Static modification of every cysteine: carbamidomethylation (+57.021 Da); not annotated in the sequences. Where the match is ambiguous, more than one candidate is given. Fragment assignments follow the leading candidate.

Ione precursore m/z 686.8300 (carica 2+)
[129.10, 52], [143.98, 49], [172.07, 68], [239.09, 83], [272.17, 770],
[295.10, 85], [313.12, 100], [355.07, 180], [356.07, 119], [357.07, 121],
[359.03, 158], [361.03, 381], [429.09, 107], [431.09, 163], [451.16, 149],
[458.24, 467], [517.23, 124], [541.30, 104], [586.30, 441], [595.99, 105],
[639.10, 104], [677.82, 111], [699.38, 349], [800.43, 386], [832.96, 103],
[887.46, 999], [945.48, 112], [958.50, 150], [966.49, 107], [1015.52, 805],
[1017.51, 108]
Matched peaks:
mz,ion
887.46,y8
1015.52,y10
272.17,y2
458.24,y4
586.30,y5
800.43,y7
699.38,y6
958.50,y9
677.82,precursor-H2O^2+
172.07,b2
Sequences that fit:
  GNGEGASTLQGEPR, probability 0.99
Modifications: none
Calculated monoisotopic mass: 1371.6379 Da
Precursor mass error: +5.5 ppm
Observed mass: 1371.645 Da
Residues the ladder does not order: G1-N2, G3-E4, G11-E12, P13-R14

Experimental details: The sample was obtained from Homo sapiens. Precursors were fragmented using HCD.